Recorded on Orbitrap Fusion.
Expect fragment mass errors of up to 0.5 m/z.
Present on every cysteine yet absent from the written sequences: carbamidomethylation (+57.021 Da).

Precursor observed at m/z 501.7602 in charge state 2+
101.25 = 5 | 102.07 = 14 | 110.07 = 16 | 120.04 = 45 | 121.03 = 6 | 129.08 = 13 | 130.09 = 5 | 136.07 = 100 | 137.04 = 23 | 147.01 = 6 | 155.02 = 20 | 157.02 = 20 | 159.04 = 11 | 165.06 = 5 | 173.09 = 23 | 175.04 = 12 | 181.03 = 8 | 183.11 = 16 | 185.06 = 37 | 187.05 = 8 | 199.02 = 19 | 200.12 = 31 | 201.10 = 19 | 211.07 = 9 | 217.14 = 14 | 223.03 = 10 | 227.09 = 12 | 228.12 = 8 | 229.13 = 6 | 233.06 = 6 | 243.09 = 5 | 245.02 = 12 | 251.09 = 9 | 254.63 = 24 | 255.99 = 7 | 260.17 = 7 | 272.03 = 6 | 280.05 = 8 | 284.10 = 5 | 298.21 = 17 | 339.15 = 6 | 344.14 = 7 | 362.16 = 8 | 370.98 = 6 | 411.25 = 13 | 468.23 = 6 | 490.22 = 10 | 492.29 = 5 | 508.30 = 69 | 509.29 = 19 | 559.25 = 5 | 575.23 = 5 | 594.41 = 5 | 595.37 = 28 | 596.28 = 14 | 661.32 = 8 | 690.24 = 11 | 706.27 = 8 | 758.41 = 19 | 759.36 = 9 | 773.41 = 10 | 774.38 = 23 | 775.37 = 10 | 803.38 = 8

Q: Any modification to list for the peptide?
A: Yes, this peptide carries a heavy SILAC label on R8.

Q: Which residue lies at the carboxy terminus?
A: Arginine (R)

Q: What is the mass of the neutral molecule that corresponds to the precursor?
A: 1001.506 Da, which is the difference m/z − 1.00728 multiplied by 2.

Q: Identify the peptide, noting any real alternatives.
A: EDYSPLIR[+10.0083]
Est. probability: 99%
Lower-ranked matches: none found

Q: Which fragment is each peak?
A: 185.06: y1, 298.21: y2, 411.25: y3, 508.30: y4, 254.63: y4++, 595.37: y5, 758.41: y6, 245.02: b2, 227.09: b2-H2O, 102.07: a1, 217.14: a2, 136.07: imm(Y), 509.29: y4 isotope, 596.28: y5 isotope, 759.36: y6 isotope

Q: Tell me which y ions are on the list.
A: y1, y2, y3, y4, y5 and y6.